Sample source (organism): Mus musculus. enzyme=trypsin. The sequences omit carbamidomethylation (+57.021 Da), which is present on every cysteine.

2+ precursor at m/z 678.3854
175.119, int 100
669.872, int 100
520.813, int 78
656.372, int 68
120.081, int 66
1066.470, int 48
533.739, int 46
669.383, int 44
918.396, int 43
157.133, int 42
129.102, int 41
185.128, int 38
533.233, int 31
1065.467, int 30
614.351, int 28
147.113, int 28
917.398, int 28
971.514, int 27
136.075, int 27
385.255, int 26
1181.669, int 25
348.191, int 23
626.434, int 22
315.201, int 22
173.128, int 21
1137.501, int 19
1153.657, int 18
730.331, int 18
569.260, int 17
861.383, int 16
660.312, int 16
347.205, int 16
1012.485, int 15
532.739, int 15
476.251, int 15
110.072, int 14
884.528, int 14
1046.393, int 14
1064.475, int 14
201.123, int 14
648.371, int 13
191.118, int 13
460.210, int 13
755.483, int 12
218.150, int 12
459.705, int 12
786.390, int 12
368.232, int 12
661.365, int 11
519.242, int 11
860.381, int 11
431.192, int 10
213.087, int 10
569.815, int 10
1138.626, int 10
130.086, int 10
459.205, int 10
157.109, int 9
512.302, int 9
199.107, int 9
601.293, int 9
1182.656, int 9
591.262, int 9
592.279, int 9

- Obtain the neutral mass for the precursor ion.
  It comes to 1354.756 Da, via (m/z − 1.00728) × 2.

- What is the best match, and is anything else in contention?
  TVDREELKPIR, almost certain, 99%

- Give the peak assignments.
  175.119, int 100 y1
669.872, int 100 p-NH3^2
520.813, int 78 y8^2
656.372, int 68 none
120.081, int 66 none
1066.470, int 48 none
533.739, int 46 none
669.383, int 44 p-H2O^2
918.396, int 43 none
157.133, int 42 none
129.102, int 41 none
185.128, int 38 none
533.233, int 31 none
1065.467, int 30 none
614.351, int 28 none
147.113, int 28 none
917.398, int 28 none
971.514, int 27 b8
136.075, int 27 none
385.255, int 26 y3
1181.669, int 25 none
348.191, int 23 none
626.434, int 22 y5
315.201, int 22 none
173.128, int 21 a2
1137.501, int 19 none
1153.657, int 18 none
730.331, int 18 b6
569.260, int 17 none
861.383, int 16 none
660.312, int 16 none
347.205, int 16 none
1012.485, int 15 none
532.739, int 15 none
476.251, int 15 none
110.072, int 14 none
884.528, int 14 none
1046.393, int 14 none
1064.475, int 14 none
201.123, int 14 b2
648.371, int 13 none
191.118, int 13 none
460.210, int 13 none
755.483, int 12 y6
218.150, int 12 none
459.705, int 12 none
786.390, int 12 none
368.232, int 12 y3-NH3
661.365, int 11 none
519.242, int 11 none
860.381, int 11 none
431.192, int 10 none
213.087, int 10 none
569.815, int 10 y9-NH3^2
1138.626, int 10 y9-NH3
130.086, int 10 none
459.205, int 10 none
157.109, int 9 y1-H2O
512.302, int 9 y8-NH3^2
199.107, int 9 none
601.293, int 9 b5
1182.656, int 9 none
591.262, int 9 none
592.279, int 9 none

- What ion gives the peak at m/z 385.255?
  The signal at m/z 385.255 corresponds to y3, namely the last 3 residues (PIR), charge 1+.

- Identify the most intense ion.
  m/z 175.119: y1, the last residue (R), charge 1+.

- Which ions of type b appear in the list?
  b2, b5, b6 and b8.

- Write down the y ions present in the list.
  y1, y3, y5, y6 and y8.